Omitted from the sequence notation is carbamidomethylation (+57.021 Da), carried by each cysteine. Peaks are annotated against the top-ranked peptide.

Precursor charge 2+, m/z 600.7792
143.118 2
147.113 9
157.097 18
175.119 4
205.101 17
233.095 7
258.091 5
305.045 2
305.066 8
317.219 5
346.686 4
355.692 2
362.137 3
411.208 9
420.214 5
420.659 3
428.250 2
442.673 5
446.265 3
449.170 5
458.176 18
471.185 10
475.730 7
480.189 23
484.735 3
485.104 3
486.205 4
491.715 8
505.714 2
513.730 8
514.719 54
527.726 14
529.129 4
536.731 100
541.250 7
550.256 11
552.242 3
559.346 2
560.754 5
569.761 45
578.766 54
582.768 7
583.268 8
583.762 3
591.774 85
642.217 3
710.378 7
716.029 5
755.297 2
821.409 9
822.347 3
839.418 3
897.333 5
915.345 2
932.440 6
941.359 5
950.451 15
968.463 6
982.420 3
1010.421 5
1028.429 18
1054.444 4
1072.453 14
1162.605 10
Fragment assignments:
147.11  y1 +K
317.22  y3 +GL
446.27  y4 +E
559.35  y5 +L
839.42  y7 +E(ca)I
420.21  y7^2
968.46  y8 +E
484.74  y8^2
550.26  y9^2 +M
233.10  b2 +TM
362.14  b3 +E
529.13  b4 +E(ca)
642.22  b5 +I
755.30  b6 +L
941.36  b8 +EG
1054.44  b9 +L
428.25  y4-18
821.41  y7-18
411.21  y7-18^2
950.45  y8-18
475.73  y8-18^2
541.25  y9-18^2
205.10  a2
591.77  precursor-18^2
Best candidate: TMEEILEGLK + a calcium ion in place of two protons (+37.947 Da) (site open)
Reliability: 90%
From protein: Serine protease inhibitor A3K (Serpina3k, P07759)

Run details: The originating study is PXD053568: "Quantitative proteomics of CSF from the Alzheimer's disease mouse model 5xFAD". Sample species: Mus musculus. Sample details: material: cerebrospinal fluid. Digestion of the proteins employed trypsin. Instrument = Q Exactive HF; fragmentation = HCD.